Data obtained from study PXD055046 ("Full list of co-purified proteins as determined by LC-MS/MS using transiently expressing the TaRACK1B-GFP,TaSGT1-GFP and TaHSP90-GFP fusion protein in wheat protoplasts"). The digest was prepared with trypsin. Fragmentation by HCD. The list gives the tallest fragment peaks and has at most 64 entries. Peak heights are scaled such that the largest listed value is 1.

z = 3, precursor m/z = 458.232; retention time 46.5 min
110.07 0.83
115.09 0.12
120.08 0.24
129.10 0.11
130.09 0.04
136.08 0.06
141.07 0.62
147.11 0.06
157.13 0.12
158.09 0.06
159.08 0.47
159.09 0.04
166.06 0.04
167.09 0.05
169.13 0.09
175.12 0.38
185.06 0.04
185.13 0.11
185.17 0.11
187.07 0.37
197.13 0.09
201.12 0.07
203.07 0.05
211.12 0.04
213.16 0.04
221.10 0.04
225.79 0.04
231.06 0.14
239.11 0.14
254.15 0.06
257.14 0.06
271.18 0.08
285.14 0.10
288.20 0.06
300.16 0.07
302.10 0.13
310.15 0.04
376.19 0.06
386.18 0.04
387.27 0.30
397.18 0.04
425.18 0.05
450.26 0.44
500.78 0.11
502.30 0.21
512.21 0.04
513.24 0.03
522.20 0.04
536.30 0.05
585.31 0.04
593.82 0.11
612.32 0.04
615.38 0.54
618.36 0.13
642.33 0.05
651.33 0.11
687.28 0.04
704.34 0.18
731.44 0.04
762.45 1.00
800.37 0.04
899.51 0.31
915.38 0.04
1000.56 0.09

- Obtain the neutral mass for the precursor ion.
  Result 1371.674 Da; calc: (m/z − 1.00728) × 3.

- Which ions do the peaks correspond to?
  175.12: y1 +R
288.20: y2 +I
387.27: y3 +V
502.30: y4 +D
615.38: y5 +L
762.45: y6 +F
899.51: y7 +H
450.26: y7++
1000.56: y8 +T
500.78: y8++
536.30: y9++ +A
593.82: y10++ +D
651.33: y11++ +D
187.07: b2 +AD
302.10: b3 +D
158.09: y1-NH3
271.18: y2-NH3
585.31: y10-NH3++
642.33: y11-H2O++
159.08: a2
185.17: internal VI-CO
203.07: internal DD-CO
211.12: internal TH-CO
213.16: internal VI
221.10: internal TH-H2O
231.06: internal DD
239.11: internal TH
257.14: internal HF-CO
285.14: internal HF
310.15: internal ATH
376.19: internal FLD
386.18: internal THF
425.18: internal DATH
513.24: internal HFLD
110.07: imm H
120.08: imm F

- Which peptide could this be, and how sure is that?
  ADDATHFLDVIR
Match confidence: near certain

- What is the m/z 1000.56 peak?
  At m/z 1000.56 the ion is y8, which denotes the last 8 residues (THFLDVIR), charge 1+.

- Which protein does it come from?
  Clathrin heavy chain (CFC21_057296, A0A9R1KC23), residues 1154 to 1165; the same sequence is also encoded elsewhere (other genes: 3).

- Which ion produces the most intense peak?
  m/z 762.45 corresponds to y6, i.e. the last 6 residues (FLDVIR), charge 1+.

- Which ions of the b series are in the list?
  b2 and b3.